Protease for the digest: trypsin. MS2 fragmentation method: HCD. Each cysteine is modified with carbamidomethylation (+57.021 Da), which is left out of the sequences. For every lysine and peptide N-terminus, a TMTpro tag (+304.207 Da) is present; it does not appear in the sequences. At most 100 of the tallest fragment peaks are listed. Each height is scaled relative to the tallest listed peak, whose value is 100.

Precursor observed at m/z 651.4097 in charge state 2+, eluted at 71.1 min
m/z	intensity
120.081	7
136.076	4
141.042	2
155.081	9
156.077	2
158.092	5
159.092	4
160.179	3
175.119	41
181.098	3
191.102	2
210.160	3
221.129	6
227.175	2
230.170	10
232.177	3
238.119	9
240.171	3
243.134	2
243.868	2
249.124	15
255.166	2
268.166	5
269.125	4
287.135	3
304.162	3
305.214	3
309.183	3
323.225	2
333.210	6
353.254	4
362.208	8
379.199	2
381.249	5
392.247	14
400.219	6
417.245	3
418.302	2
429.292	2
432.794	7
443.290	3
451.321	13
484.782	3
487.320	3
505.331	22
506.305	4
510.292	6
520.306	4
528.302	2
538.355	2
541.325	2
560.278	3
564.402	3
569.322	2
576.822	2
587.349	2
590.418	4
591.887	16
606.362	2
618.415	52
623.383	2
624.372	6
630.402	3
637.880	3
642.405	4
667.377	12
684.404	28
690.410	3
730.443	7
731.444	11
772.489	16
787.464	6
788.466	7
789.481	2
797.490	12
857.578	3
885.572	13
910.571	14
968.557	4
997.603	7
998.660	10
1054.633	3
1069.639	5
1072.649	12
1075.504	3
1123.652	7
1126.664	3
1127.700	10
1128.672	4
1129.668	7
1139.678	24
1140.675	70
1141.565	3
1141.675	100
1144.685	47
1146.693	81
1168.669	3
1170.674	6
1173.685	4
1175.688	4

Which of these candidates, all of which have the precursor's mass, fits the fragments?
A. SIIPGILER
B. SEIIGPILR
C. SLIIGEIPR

A - SIIPGILER. Matching b and y ions: 14 for A, 4 for B and 8 for C.

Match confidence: 0.99
Fragment ions: 158.092 y1-NH3+ | 175.119 y1+ | 268.166 internal IPG | 287.135 y2-NH3+ | 304.162 y2+ | 305.214 whole tag | 381.249 internal IIPG | 392.247 b1+ | 400.219 y3-NH3+ | 417.245 y3+ | 487.320 b2-H2O+ | 505.331 b2+ | 510.292 internal PGILE | 587.349 y5+ | 590.418 a3+ | 618.415 b3+ | 642.405 parent-H2O++ | 667.377 y6-NH3+ | 684.404 y6+ | 772.489 b5+ | 797.490 y7+ | 857.578 a6+ | 885.572 b6+ | 910.571 y8+ | 998.660 b7+ | 1127.700 b8+